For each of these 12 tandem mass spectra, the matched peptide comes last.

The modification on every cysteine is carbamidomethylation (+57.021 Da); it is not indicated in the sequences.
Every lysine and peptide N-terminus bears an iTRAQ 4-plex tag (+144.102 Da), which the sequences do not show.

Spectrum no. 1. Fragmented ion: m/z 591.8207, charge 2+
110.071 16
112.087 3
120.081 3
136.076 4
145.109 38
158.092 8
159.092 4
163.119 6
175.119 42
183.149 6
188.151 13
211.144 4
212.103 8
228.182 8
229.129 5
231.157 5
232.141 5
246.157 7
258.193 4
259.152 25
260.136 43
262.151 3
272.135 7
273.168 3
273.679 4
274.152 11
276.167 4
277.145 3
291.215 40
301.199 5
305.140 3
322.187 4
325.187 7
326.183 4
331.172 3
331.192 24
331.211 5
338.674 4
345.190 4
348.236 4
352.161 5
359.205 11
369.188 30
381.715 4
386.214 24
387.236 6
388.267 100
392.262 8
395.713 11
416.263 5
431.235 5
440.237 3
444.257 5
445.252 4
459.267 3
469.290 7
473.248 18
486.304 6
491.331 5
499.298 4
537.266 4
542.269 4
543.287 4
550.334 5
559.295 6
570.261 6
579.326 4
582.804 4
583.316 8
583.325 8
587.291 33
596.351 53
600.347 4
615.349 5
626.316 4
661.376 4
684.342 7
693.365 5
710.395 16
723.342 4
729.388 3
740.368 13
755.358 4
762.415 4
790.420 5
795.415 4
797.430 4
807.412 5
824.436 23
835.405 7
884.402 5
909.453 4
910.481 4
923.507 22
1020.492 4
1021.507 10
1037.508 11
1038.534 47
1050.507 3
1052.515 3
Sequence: DVNNPLPNR
Confidence in the match: 99%
Share of listed intensity explained: 42%
Bond coverage: 7 of 8
Source protein: N-acetylgalactosaminyltransferase 7 (Galnt7, Q80VA0)
Protein's organism: Mus musculus
Stretches of unproven order: P7-N8
Peak labels:
112.087: immonium R-NH3
145.109: cleaved tag
158.092: y1-NH3
175.119: y1
232.141: a1
260.136: b1
272.135: y2-NH3
325.187: int. NPL
331.211: a2
359.205: b2
369.188: y3-NH3
386.214: y3
445.252: a3
473.248: b3
499.298: y4
559.295: a4
570.261: b4-NH3
579.326: y5-NH3
587.291: b4
596.351: y5
684.342: b5
693.365: y6-NH3
710.395: y6
797.430: b6
807.412: y7-NH3
824.436: y7
923.507: y8

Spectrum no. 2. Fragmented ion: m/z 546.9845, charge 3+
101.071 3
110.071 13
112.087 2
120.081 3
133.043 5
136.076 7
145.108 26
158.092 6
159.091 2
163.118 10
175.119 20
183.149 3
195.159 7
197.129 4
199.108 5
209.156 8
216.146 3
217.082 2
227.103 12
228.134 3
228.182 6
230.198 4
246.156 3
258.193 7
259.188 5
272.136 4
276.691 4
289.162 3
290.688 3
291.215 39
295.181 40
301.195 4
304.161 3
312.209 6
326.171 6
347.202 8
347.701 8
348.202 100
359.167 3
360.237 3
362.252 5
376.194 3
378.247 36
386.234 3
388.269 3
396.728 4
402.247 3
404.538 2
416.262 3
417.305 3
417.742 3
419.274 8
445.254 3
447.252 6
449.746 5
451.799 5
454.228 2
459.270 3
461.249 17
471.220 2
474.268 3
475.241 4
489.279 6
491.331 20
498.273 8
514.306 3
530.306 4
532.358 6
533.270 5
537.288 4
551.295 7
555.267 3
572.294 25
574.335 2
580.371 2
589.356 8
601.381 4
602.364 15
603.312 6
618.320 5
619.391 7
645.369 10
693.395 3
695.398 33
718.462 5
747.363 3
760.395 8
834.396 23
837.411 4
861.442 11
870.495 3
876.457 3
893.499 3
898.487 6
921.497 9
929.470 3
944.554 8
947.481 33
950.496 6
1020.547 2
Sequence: KYDPEVQLSK
Confidence in the match: 99%
Share of listed intensity explained: 44%
Bond coverage: 9 of 9
Source protein: Dynein axonemal heavy chain 8 (Dnah8, Q91XQ0)
Protein's organism: Mus musculus
Stretches of unproven order: none
Peak labels:
101.071: immonium Q
136.076: immonium Y
145.108: cleaved tag
209.156: b1^2
290.688: b2^2
291.215: y1
301.195: y4-H2O^2
326.171: int. PEV
348.202: b3^2
360.237: y2-H2O
378.247: y2
396.728: b4^2
417.305: b1
454.228: int. PEVQ
461.249: b5^2
491.331: y3
580.371: b2
601.381: y4-H2O
602.364: y4-NH3
603.312: y9-NH3^2
619.391: y4
695.398: b3
718.462: y5
893.499: a5
921.497: b5
944.554: y7

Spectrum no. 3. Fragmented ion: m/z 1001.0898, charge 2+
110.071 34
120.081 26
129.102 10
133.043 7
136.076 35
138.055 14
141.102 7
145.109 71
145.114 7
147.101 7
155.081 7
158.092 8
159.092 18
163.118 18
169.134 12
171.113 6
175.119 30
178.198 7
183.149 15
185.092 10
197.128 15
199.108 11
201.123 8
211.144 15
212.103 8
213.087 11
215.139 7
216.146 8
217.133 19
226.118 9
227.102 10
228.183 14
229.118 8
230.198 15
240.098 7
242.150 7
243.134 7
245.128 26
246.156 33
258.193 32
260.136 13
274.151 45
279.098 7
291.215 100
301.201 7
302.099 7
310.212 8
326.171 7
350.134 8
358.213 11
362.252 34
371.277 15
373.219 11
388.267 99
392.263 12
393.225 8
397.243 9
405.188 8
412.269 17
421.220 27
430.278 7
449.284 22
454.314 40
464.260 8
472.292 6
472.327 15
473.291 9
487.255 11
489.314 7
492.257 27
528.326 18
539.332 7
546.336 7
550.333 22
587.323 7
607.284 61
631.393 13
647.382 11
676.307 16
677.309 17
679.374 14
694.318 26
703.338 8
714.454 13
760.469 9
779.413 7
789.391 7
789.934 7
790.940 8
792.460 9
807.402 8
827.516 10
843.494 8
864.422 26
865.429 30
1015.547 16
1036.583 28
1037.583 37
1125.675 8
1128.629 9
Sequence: IITLEEGDLILTGTPK
Confidence in the match: 99%
Share of listed intensity explained: 29%
Bond coverage: 13 of 15
Source protein: Oxaloacetate tautomerase FAHD1, mitochondrial (Fahd1, Q8R0F8)
Protein's organism: Mus musculus
Stretches of unproven order: L4-E5, G7-D8
Peak labels:
145.109: cleaved tag
230.198: a1
258.193: b1
291.215: y1
302.099: int. EGD
371.277: b2
388.267: y2
454.314: b3-H2O
472.292: y3-NH3
472.327: b3
489.314: y3
528.326: y4-H2O
546.336: y4
647.382: y5
714.454: b5
760.469: y6
843.494: b6
1015.547: b8
1128.629: b9

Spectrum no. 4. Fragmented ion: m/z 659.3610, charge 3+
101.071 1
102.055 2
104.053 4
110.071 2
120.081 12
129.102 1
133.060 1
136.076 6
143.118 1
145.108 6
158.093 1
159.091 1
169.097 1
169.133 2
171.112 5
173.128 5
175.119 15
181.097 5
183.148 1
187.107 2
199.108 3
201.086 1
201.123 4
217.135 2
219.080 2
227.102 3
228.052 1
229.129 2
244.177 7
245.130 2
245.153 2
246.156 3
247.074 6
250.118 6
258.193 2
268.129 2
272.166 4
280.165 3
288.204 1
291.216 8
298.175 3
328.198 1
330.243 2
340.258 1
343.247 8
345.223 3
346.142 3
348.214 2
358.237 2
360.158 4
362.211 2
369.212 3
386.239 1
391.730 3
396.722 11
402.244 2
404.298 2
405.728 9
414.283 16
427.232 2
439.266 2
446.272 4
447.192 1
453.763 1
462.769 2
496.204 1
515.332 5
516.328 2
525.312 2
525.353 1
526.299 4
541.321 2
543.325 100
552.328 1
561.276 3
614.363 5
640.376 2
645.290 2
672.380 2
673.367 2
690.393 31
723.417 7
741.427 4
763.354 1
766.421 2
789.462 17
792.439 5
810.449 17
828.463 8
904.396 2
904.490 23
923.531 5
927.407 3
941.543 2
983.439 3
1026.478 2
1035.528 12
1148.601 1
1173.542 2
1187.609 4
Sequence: VVAEPTSLMDVFPTVAR
Confidence in the match: 99%
Share of listed intensity explained: 76%
Bond coverage: 16 of 16
Source protein: Steryl-sulfatase (Sts, P50427)
Protein's organism: Mus musculus
Stretches of unproven order: none
Peak labels:
102.055: immonium E
104.053: immonium M
120.081: immonium F
143.118: int. VA-CO
145.108: cleaved tag
158.093: y1-NH3
171.112: int. VA
173.128: int. SL-CO
175.119: y1
181.097: int. PT-H2O
199.108: int. PT
201.086: int. AE
201.123: int. SL
217.135: int. LM-CO
219.080: int. MD-CO
227.102: int. EP
229.129: y2-NH3
244.177: b1
245.130: int. LM
246.156: y2
247.074: int. MD
272.166: y5^2
280.165: int. PTV-H2O
298.175: int. PTV
328.198: y3-NH3
343.247: b2
345.223: y3
346.142: int. MDV
360.158: int. LMD
369.212: int. PTVA
414.283: b3
446.272: y4
447.192: int. SLMD
515.332: a4
525.312: b4-H2O
526.299: y5-NH3
543.325: b4
640.376: b5
645.290: int. PTSLMD
672.380: y6-H2O
673.367: y6-NH3
690.393: y6
723.417: b6-H2O
741.427: b6
789.462: y7
810.449: b7-H2O
828.463: b7
904.490: y8
923.531: b8-H2O
941.543: b8
1035.528: y9
1187.609: b10

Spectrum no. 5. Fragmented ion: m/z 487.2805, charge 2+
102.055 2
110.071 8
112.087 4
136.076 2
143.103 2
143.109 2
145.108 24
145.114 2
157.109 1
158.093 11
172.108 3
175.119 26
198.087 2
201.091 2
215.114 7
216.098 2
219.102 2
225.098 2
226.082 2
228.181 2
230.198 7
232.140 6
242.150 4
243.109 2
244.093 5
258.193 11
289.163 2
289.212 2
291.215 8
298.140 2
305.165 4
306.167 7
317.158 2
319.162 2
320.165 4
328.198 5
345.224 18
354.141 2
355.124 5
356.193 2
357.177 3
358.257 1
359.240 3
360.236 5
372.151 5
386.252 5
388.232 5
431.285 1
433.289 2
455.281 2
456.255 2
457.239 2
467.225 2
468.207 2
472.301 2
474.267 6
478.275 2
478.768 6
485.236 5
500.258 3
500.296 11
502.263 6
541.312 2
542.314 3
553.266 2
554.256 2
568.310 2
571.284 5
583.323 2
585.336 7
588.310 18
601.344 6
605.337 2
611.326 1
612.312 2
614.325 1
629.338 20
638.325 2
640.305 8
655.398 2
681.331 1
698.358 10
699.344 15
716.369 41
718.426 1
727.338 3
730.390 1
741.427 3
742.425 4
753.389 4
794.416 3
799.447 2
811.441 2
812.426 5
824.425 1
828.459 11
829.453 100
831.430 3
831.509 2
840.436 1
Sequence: LQNELGR
Confidence in the match: 99%
Share of listed intensity explained: 53%
Bond coverage: 6 of 6
Source protein: Lanosterol synthase (Lss, Q8BLN5)
Protein's organism: Mus musculus
Stretches of unproven order: none
Peak labels:
102.055: immonium E
112.087: immonium R-NH3
145.108: cleaved tag
157.109: y1-H2O
158.093: y1-NH3
175.119: y1
215.114: y2-NH3
216.098: int. NE-CO
226.082: int. NE-H2O
230.198: a1
232.140: y2
243.109: int. QN
244.093: int. NE
258.193: b1
328.198: y3-NH3
345.224: y3
354.141: int. QNE-H2O
357.177: int. NEL
358.257: a2
372.151: int. QNE
386.252: b2
456.255: y4-H2O
457.239: y4-NH3
472.301: a3
474.267: y4
478.275: parent-H2O^2
478.768: parent-NH3^2
485.236: int. QNEL
500.296: b3
571.284: y5-NH3
588.310: y5
601.344: a4
611.326: b4-H2O
612.312: b4-NH3
629.338: b4
698.358: y6-H2O
699.344: y6-NH3
716.369: y6
742.425: b5
799.447: b6

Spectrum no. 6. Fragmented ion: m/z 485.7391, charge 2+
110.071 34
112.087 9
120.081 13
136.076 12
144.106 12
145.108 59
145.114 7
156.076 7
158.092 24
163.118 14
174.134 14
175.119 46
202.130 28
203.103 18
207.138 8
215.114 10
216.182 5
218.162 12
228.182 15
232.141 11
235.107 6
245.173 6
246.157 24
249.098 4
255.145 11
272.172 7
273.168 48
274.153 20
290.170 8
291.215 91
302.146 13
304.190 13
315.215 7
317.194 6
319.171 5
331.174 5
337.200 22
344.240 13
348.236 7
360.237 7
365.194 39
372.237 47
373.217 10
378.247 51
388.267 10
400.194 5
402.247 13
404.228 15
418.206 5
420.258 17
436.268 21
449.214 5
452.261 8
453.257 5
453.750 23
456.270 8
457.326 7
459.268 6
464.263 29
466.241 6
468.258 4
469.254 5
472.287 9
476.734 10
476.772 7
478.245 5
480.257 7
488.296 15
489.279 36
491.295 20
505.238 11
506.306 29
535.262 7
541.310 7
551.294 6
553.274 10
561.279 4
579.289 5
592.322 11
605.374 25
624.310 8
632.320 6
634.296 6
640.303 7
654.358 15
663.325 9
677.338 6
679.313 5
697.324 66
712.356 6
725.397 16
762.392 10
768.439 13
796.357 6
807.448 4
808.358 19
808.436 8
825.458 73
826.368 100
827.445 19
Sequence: EGSSFSGR
Confidence in the match: 99%
Share of listed intensity explained: 24%
Bond coverage: 7 of 7
Source protein: Adipocyte plasma membrane-associated protein (Apmap, Q9D7N9)
Protein's organism: Mus musculus
Stretches of unproven order: none
Peak labels:
112.087: immonium R-NH3
120.081: immonium F
145.108: cleaved tag
158.092: y1-NH3
175.119: y1
215.114: y2-NH3
232.141: y2
246.157: a1
274.153: b1
302.146: y3-NH3
319.171: y3
331.174: b2
400.194: b3-H2O
418.206: b3
449.214: y4-NH3
466.241: y4
476.734: parent-H2O^2
505.238: b4
535.262: y5-H2O
553.274: y5
634.296: b5-H2O
640.303: y6
679.313: y7-H2O
697.324: y7
796.357: b7

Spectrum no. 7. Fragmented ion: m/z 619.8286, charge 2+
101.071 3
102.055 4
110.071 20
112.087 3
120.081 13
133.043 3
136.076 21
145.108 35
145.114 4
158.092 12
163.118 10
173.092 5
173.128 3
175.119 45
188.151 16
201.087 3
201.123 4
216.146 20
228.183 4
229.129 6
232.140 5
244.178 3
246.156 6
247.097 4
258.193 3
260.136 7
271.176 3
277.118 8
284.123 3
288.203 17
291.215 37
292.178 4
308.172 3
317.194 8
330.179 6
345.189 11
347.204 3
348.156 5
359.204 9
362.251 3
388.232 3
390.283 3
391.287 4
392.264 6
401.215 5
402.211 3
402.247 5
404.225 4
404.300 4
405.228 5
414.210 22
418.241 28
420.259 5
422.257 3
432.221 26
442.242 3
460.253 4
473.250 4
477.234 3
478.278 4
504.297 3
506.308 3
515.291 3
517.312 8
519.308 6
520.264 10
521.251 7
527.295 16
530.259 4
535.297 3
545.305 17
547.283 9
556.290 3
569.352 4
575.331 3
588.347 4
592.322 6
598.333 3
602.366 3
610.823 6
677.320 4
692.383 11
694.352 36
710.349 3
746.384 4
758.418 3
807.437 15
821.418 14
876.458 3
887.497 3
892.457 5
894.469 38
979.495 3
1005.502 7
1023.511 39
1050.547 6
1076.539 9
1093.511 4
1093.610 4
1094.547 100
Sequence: AESIFEATAR
Confidence in the match: 99%
Share of listed intensity explained: 55%
Bond coverage: 9 of 9
Source protein: GTP-binding protein 8 (Gtpbp8, Q9CY28)
Protein's organism: Mus musculus
Stretches of unproven order: none
Peak labels:
102.055: immonium E
112.087: immonium R-NH3
120.081: immonium F
145.108: cleaved tag
158.092: y1-NH3
173.092: int. AT
173.128: int. SI-CO
175.119: y1
188.151: a1
201.087: int. EA
201.123: int. SI
216.146: b1
229.129: y2-NH3
246.156: y2
277.118: int. FE
317.194: a2
330.179: y3-NH3
345.189: b2
347.204: y3
348.156: int. FEA
401.215: y4-NH3
404.225: y7^2
414.210: b3-H2O
418.241: y4
432.221: b3
477.234: int. ESIF
517.312: a4
527.295: b4-H2O
530.259: y5-NH3
545.305: b4
547.283: y5
610.823: parent-H2O^2
677.320: y6-NH3
694.352: y6
807.437: y7
821.418: b6
876.458: y8-H2O
892.457: b7
894.469: y8
1005.502: y9-H2O
1023.511: y9

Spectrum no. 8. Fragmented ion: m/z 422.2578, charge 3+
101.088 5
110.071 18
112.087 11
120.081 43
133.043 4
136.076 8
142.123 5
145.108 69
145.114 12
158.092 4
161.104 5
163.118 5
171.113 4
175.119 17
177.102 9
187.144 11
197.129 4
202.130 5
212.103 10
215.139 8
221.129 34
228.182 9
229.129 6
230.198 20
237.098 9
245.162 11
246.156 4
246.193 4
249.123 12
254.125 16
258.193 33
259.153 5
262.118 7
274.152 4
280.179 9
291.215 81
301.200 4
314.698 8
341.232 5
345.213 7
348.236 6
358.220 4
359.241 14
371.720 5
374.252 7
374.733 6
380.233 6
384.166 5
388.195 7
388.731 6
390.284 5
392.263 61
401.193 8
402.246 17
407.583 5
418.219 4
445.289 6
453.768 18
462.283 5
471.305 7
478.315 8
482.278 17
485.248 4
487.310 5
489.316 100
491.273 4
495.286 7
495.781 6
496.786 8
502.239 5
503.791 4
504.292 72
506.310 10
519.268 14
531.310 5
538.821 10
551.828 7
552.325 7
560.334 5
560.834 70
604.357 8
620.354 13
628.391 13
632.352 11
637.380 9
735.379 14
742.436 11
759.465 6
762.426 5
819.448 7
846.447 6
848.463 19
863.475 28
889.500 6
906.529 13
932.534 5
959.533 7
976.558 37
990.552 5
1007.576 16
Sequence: ITFNRPTK
Confidence in the match: 99%
Share of listed intensity explained: 56%
Bond coverage: 7 of 7
Stretches of unproven order: none
Peak labels:
112.087: immonium R-NH3
120.081: immonium F
145.108: cleaved tag
221.129: int. TF-CO
230.198: a1
245.162: y3^2
249.123: int. TF
258.193: b1
262.118: int. FN
291.215: y1
314.698: y4-NH3^2
341.232: b2-H2O
359.241: b2
371.720: y5-NH3^2
374.252: y2-H2O
380.233: y5^2
388.731: b5^2
392.263: y2
418.219: int. FNR
453.768: y6^2
471.305: y3-H2O
478.315: a3
489.316: y3
495.286: y7-H2O^2
495.781: y7-NH3^2
504.292: y7^2
506.310: b3
519.268: int. TFNR
620.354: b4
628.391: y4-NH3
742.436: y5-NH3
759.465: y5
889.500: y6-NH3
906.529: y6
990.552: y7-NH3
1007.576: y7

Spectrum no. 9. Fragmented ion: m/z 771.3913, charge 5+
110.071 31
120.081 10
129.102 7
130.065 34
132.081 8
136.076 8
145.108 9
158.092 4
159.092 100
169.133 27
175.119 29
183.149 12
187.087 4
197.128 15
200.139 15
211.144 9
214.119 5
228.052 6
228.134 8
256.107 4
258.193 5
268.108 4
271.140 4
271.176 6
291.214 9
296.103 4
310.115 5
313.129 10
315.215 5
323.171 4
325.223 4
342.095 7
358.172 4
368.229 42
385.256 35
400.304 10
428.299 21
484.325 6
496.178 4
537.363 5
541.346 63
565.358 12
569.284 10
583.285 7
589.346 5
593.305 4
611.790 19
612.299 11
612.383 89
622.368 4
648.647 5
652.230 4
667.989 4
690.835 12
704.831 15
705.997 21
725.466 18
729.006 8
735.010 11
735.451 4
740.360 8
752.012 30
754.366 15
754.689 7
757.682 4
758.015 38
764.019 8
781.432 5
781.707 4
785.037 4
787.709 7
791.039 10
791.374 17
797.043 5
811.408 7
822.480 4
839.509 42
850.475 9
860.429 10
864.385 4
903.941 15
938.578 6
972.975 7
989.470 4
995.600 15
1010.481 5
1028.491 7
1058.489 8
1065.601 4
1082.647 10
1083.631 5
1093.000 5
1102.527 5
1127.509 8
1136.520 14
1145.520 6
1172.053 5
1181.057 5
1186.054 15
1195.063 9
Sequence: LGIHSESCHGWVLGEHGDSSVPVWSGVNIAGVPLR
Confidence in the match: 99%
Share of listed intensity explained: 68%
Bond coverage: 25 of 34
Source protein: L-lactate dehydrogenase (Ldhal6b, Q8BVP2)
Protein's organism: Mus musculus
Stretches of unproven order: S5-E6, S7-C8, L13-E15, G17-D18, P22-S25, P33-L34
Peak labels:
110.071: immonium H
145.108: cleaved tag
158.092: y1-NH3
159.092: immonium W
169.133: int. VP-CO
175.119: y1
183.149: int. PL-CO
197.128: int. VP
200.139: int. NI-CO
211.144: int. PL
214.119: int. VN
228.134: int. NI
258.193: b1
271.140: int. GVN
271.176: y5^2
310.115: int. HGD
315.215: b2
358.172: int. SGVN
368.229: y3-NH3
385.256: y3
400.304: a3
428.299: b3
484.325: y4
537.363: a4
541.346: y5
565.358: b4
583.285: b9^2
611.790: b10^2
612.383: y6
648.647: b16^3
704.831: b11^2
705.997: b18^3
725.466: y7
735.010: b19^3
754.366: b12^2
764.019: b20^3
781.432: b6
797.043: b21^3
822.480: y8-NH3
839.509: y8
903.941: b15^2
938.578: y9
995.600: y10
1010.481: b8-H2O
1028.491: b8
1058.489: b18^2
1065.601: y11-NH3
1093.000: b19-H2O^2
1136.520: b20-H2O^2
1145.520: b20^2
1186.054: b21-H2O^2
1195.063: b21^2

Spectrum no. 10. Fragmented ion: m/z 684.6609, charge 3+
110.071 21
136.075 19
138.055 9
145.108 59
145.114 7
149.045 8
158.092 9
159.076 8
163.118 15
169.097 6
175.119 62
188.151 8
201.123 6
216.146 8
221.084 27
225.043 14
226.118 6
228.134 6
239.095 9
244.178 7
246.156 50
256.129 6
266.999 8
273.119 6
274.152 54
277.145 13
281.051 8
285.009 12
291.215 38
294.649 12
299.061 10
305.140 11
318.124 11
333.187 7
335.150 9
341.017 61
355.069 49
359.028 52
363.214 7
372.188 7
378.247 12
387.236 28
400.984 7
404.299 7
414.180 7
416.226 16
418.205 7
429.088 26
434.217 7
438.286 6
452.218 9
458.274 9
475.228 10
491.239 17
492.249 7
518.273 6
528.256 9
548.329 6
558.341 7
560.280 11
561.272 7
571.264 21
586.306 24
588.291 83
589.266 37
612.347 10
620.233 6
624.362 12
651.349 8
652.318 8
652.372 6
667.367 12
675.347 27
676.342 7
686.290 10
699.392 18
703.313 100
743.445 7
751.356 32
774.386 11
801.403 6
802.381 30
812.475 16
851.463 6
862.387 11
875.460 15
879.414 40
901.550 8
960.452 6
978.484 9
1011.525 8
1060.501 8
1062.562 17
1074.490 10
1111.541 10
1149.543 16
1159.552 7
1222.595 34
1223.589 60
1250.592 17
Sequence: ESGGNNVTGNVQYPGVCR
Confidence in the match: 99%
Share of listed intensity explained: 47%
Bond coverage: 16 of 17
Source protein: SPEM family member 3 (Spem3, A0A1B0GT45)
Protein's organism: Mus musculus
Stretches of unproven order: S2-G3
Peak labels:
136.075: immonium Y
145.108: cleaved tag
158.092: y1-NH3
159.076: int. TG
175.119: y1
201.123: int. VT
228.134: int. VQ
246.156: a1
273.119: int. TGN
274.152: b1
294.649: y5^2
318.124: y2-NH3
333.187: a2
335.150: y2
372.188: int. NVTG
414.180: int. PGVC
418.205: b3
434.217: y3
475.228: b4
491.239: y4
561.272: a5
571.264: b5-H2O
588.291: y5
589.266: b5
686.290: b6-NH3
703.313: b6
751.356: y6
774.386: a7
802.381: b7
862.387: y7-NH3
879.414: y7
960.452: b9
978.484: y8
1074.490: b10
1149.543: y10
1250.592: y11

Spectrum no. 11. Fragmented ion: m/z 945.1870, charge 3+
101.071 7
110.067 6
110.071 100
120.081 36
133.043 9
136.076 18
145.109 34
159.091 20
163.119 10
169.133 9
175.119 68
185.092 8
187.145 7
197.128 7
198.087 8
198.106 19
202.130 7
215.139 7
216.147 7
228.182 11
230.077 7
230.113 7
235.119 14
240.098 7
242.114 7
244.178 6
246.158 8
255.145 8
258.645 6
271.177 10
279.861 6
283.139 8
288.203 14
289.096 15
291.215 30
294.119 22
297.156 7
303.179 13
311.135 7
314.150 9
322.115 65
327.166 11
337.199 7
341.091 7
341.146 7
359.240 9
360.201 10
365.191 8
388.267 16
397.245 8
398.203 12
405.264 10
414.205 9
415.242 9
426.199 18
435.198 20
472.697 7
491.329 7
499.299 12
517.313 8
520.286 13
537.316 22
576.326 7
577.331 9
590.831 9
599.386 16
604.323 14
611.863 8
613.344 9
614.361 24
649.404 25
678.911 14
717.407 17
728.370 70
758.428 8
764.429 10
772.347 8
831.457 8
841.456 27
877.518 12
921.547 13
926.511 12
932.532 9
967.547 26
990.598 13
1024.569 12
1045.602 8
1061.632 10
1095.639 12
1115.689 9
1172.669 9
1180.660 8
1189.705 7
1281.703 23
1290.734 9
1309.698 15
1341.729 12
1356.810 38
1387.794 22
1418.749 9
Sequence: RPVINAGDGVGEHPTQALLDIFTIR
Confidence in the match: 99%
Share of listed intensity explained: 34%
Bond coverage: 14 of 24
Source protein: Multifunctional protein CAD (Cad, B2RQC6)
Protein's organism: Mus musculus
Stretches of unproven order: R1-D8, V10-G11, I21-T23
Peak labels:
101.071: immonium Q
110.071: immonium H
120.081: immonium F
145.109: cleaved tag
175.119: y1
230.077: int. GDG
271.177: y2-NH3
288.203: y2
327.166: int. PTQ
398.203: int. PTQA
590.831: b11^2
649.404: y5
764.429: y6
877.518: y7
967.547: b8
990.598: y8
1024.569: b9
1061.632: y9
1172.669: y10-NH3
1180.660: b11
1189.705: y10
1281.703: a12
1290.734: y11
1309.698: b12
1387.794: y12

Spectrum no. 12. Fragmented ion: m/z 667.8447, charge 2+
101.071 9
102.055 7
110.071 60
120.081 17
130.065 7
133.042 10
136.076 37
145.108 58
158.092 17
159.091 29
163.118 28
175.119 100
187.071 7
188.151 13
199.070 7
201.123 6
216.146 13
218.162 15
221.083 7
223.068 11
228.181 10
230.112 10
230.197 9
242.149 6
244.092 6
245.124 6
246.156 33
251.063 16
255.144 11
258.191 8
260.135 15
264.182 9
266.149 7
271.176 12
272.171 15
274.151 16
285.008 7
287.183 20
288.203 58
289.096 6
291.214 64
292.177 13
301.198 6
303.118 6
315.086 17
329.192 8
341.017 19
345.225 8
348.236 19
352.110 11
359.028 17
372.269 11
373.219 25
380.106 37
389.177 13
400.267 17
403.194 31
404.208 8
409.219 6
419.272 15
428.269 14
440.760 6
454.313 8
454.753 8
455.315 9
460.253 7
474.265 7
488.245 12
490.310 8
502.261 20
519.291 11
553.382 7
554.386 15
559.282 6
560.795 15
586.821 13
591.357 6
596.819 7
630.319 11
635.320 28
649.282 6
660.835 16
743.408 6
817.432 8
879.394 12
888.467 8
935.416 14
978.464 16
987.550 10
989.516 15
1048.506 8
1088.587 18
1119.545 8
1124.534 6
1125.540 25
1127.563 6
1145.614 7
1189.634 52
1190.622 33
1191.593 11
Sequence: AALANDFDTPR
Confidence in the match: 99%
Share of listed intensity explained: 24%
Bond coverage: 8 of 10
Source protein: Probable cysteine--tRNA ligase, mitochondrial (Cars2, Q8BYM8)
Protein's organism: Mus musculus
Stretches of unproven order: A4-D6
Peak labels:
120.081: immonium F
145.108: cleaved tag
158.092: y1-NH3
175.119: y1
188.151: a1
216.146: b1
255.144: y2-NH3
272.171: y2
287.183: b2
372.269: a3
373.219: y3
400.267: b3
488.245: y4
635.320: y5
935.416: y8
1048.506: y9
1119.545: y10

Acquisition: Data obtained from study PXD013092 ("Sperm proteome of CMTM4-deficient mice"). The analysed material came from Mus musculus. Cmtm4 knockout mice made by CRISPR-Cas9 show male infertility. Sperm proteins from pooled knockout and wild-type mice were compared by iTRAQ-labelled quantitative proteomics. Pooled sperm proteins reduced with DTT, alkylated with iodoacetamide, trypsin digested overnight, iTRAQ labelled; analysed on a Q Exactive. Recorded for this sample: material: sperm; itraq mix: Cmtm4 knockout and wild type. Enzymatic digestion was performed using trypsin. The instrument used was Q Exactive.